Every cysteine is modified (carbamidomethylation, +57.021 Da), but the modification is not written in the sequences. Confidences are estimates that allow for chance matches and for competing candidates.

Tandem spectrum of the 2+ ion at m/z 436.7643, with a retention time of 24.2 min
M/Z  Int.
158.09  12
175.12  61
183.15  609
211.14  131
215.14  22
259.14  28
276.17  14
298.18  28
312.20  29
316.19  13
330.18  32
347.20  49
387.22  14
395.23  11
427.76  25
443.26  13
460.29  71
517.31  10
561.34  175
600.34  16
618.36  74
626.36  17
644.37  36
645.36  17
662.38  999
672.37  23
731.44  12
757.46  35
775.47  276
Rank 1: PITTLATR (prob. 0.99)
Molecular formula: C38H69N11O12
Theoretical neutral mass: 871.5127 Da
Precursor error: +1.5 ppm
Protein's organism: Moorella thermoacetica
Stretches of unproven order: none
Ion assignments:
175.12 y1
276.17 y2
347.20 y3
460.29 y4
561.34 y5
662.38 y6
775.47 y7
211.14 b2
312.20 b3
158.09 y1-NH3
259.14 y2-NH3
330.18 y3-NH3
443.26 y4-NH3
644.37 y6-H2O
645.36 y6-NH3
757.46 y7-H2O
395.23 b4-H2O
183.15 a2
427.76 precursor-H2O++
215.14 int IT
298.18 int ITT-H2O
316.19 int ITT
387.22 int TTLA

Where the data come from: Derived from Moorella thermoacetica ATCC 39073. Recorded for this sample: strain: ATCC 39073. The proteins had been digested by trypsin. Fragment spectra were generated by HCD and measured on Orbitrap Fusion Lumos.